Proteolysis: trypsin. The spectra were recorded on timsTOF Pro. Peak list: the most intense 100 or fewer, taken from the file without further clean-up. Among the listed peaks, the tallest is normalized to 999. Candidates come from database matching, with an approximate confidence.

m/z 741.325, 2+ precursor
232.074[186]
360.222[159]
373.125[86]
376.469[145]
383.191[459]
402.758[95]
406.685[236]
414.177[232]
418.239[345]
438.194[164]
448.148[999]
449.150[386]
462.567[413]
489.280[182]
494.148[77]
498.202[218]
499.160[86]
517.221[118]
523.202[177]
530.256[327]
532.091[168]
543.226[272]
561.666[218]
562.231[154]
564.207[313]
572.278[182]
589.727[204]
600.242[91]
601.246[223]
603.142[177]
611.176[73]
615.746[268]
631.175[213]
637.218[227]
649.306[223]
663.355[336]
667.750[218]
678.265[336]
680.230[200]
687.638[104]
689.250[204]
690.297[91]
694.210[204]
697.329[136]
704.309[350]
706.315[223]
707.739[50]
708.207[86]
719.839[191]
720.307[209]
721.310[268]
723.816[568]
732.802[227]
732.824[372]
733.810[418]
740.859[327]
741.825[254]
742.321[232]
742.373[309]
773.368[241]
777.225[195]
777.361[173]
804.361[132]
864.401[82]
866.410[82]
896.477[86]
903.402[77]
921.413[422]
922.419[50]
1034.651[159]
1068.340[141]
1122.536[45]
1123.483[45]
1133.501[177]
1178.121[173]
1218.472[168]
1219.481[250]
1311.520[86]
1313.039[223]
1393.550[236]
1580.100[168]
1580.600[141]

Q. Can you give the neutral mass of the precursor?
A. The neutral mass is 1480.635 Da, from (m/z − 1.00728) × 2.

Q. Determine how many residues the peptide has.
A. The peptide has 14 residues.

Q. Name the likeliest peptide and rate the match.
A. AC[Carbamidomethyl]ESLGSQC[Carbamidomethyl]AGVSR
Estimated confidence: very high

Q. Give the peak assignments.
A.
418.239  y4
489.280  y5
649.306  y6
777.361  y7
864.401  y8
921.413  y9
232.074  b2
448.148  b4
903.402  y9-H2O
543.226  b5-H2O
600.242  b6-H2O
732.802  parent-NH3++
449.150  b4 iso1
922.419  y9 iso1